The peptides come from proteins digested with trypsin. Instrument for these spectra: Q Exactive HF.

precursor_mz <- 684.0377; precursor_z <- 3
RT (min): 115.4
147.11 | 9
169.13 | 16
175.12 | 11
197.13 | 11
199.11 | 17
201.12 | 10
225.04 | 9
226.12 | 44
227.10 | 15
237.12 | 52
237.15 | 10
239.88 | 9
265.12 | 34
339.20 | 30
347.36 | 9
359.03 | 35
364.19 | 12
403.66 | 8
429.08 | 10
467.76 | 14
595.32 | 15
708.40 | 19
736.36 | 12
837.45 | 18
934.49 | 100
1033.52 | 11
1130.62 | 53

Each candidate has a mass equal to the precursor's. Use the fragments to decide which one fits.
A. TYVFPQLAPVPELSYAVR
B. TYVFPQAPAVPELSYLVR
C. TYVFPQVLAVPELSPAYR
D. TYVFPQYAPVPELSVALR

Answer: A
Matched b and y ions per candidate: 10 for A, 4 for B, 4 for C and 4 for D.

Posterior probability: 0.99
Annotated peaks:
- internal PV-28, 169.13
- y1, 175.12
- internal PV, 197.13
- internal PE-28, 199.11
- internal LS, 201.12
- internal PQ, 226.12
- internal PE, 227.10
- a2, 237.12
- b2, 265.12
- internal PQL, 339.20
- b3, 364.19
- y8^2, 467.76
- y5, 595.32
- y6, 708.40
- b6, 736.36
- y7, 837.45
- y8, 934.49
- y10, 1130.62